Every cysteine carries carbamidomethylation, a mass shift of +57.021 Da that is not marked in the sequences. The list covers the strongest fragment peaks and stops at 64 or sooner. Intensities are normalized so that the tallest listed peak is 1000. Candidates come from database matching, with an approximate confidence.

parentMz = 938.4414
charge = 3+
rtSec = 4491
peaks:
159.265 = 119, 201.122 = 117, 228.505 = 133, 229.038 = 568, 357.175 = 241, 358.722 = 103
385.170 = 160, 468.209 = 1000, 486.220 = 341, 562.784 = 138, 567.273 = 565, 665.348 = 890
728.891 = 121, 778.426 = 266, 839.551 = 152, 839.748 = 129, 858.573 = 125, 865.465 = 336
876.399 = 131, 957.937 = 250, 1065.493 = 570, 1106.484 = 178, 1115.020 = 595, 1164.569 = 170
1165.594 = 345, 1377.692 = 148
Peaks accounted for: y5 (665.348); y6 (778.426); y7 (865.465); y9 (1165.594); y14++ (876.399); y15++ (957.937); y17++ (1065.493); y18++ (1115.020); y19++ (1164.569); b4 (385.170); b5 (486.220); b5-H2O (468.209); b6-H2O (567.273); a4 (357.175); internal VT (201.122)
Rank 1: [Gln->pyro-Glu]-QSSVTVVSQYDNLEDYHSLPQHQR [fairly confident]
Formula: C121H181N35O43; Calculated monoisotopic mass: 2812.3052 Da; Explained intensity: 76%; Cleavages seen: 10 of 23; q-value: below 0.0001; Protein: Rho GTPase-activating protein 32 (ARHGAP32, A7KAX9); Location: 2014-2037; Neutral mass: 2812.302 Da

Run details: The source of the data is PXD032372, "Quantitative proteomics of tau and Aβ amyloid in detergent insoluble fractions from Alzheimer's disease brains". Derived from Homo sapiens. Sarkosyl-insoluble pellets from frontal cortex of Alzheimer's disease brains were analysed by quantitative proteomics to measure amyloid-beta and tau peptides and their modifications. All runs are from AD brains; there is no control group. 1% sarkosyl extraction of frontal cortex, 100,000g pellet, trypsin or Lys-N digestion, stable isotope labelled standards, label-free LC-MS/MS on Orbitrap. Sample details: material: frontal cortex; clinical group: Alzheimer's disease. Digestion of the proteins employed trypsin. Setup: Orbitrap Eclipse, HCD.